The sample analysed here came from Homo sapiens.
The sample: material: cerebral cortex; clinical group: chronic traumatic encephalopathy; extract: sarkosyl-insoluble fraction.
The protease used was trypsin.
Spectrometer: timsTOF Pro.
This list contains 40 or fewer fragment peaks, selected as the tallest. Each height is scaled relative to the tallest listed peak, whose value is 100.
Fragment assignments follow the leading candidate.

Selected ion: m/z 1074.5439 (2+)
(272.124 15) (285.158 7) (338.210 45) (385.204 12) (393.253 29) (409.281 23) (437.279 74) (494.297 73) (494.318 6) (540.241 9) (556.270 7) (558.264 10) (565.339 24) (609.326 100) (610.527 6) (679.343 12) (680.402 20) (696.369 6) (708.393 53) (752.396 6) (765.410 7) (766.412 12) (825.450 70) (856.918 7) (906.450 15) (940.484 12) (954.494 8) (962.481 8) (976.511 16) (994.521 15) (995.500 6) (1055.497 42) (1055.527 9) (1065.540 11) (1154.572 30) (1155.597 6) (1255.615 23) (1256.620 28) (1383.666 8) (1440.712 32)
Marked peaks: 393.25 is y(3)+ | 565.34 is y(5)+ | 825.45 is y(7)+ | 940.48 is y(8)+ | 1055.50 is y(9)+ | 1154.57 is y(10)+ | 1255.62 is y(11)+ | 1383.67 is y(12)+ | 1440.71 is y(13)+ | 962.48 is y(18)++ | 338.21 is b(3)+ | 437.28 is b(4)+ | 494.30 is b(5)+ | 609.33 is b(6)+ | 708.39 is b(7)+ | 765.41 is b(8)+ | 994.52 is b(10)+ | 976.51 is b(10)-H2O+ | 409.28 is a(4)+ | 680.40 is a(7)+ | 1065.54 is precursor-H2O++ | 272.12 is int(VGD) | 285.16 is int(VGQ) | 679.34 is int(PYATFV) | 1256.62 is y(11)+ isotope
Sequence: [-18.0106]-EILVGDVGQTVDDPYATFVK (75%)
Neutral mass: 2147.073 Da